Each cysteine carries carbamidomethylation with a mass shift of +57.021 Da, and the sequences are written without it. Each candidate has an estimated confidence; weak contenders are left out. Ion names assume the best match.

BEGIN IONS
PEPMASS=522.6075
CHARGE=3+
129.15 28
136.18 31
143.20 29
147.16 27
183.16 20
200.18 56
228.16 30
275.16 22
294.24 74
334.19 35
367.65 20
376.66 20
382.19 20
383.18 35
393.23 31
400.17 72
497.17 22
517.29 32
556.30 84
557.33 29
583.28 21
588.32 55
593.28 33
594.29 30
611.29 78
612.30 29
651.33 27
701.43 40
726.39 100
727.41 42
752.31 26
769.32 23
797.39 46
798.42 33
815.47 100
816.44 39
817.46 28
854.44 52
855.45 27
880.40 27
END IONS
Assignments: y1-H2O (129.15) | Imm-Y (136.18) | b2^2+ (143.20) | y1 (147.16) | y2 (294.24) | b7-NH3^2+ or b7-H2O^2+ (376.66) | b3-H2O (382.19) | b3-NH3 (383.18) | y3 (393.23) | b3 (400.17) | b4 (497.17) | y4 (556.30) | y4 13C (557.33) | a5 (583.28) | b5-H2O (593.28) | b5 (611.29) | b5 13C (612.30) | y5-H2O (651.33) | y6 (726.39) | y6 13C (727.41) | b7-NH3 (752.31) | b7 (769.32) | y7 (797.39) | y8 (854.44) | y8 13C (855.45) | b9-NH3 (880.40)
Sequence: QRDPNTGAGIYVFK [almost certain]
Elemental formula: C70H108N20O21
Share of listed intensity explained: 66%
Bonds covered: 11 of 13
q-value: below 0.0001
Protein: Uncharacterized AAA domain-containing protein ycf46 (Tery_1047, Q117A5)
Neutral mass: 1564.801 Da
Order not shown by the fragments: Q1-R2, G9-I10

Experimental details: The analysed material came from Trichodesmium erythraeum IMS101. Recorded for this sample: strain: IMS101. Protein cleavage by trypsin. Measurements were performed with Orbitrap Fusion as the instrument. Fragment tolerance: 0.5 m/z.